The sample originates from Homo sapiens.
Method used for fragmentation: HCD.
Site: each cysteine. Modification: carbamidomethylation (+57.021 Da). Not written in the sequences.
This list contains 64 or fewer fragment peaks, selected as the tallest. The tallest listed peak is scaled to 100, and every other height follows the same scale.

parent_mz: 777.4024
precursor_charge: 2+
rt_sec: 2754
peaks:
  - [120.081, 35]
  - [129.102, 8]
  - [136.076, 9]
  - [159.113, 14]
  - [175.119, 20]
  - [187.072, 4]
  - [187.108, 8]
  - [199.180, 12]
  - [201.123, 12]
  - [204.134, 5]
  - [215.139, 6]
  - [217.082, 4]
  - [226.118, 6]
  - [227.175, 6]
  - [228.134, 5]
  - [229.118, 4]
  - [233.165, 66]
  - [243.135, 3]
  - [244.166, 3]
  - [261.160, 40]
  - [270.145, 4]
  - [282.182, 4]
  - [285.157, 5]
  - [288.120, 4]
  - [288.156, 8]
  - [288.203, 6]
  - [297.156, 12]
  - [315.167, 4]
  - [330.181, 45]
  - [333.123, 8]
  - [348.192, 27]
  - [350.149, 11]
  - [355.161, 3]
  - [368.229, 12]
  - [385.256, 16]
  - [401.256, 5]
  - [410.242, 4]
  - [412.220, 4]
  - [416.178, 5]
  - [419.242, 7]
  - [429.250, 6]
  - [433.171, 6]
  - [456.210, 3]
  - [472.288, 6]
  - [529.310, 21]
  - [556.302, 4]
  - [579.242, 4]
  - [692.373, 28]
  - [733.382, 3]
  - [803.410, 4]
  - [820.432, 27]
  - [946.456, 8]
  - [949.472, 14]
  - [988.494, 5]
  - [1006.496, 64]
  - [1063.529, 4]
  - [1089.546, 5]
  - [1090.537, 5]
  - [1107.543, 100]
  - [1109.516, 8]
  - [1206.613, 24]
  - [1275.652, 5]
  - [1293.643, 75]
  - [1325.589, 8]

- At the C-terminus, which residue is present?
  Arginine [R].

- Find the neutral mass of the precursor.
  Using (m/z − 1.00728) × 2, the mass is 1552.790 Da.

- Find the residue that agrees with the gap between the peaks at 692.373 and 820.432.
  The gap equals 128.059 and corresponds to glutamine (Q), which has a residue mass of 128.059.

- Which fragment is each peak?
  175.119 (y1) | 288.203 (y2) | 385.256 (y3) | 472.288 (y4) | 529.310 (y5) | 692.373 (y6) | 820.432 (y7) | 949.472 (y8) | 1006.496 (y9) | 1107.543 (y10) | 1206.613 (y11) | 1293.643 (y12) | 261.160 (b2) | 348.192 (b3) | 368.229 (y3-NH3) | 803.410 (y7-NH3) | 988.494 (y9-H2O) | 330.181 (b3-H2O) | 429.250 (b4-H2O) | 233.165 (a2) | 159.113 (internal SV-CO) | 187.072 (internal GE) | 187.108 (internal SV) | 201.123 (internal LS) | 270.145 (internal SVT-H2O) | 288.120 (internal TGE) | 288.156 (internal SVT) | 416.178 (internal TGEQ) | 120.081 (imm F) | 136.076 (imm Y)

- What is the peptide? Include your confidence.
  FLSVTGEQYGSPIR (prob. 0.99)

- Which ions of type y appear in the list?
  y1, y2, y3, y4, y5, y6, y7, y8, y9, y10, y11 and y12.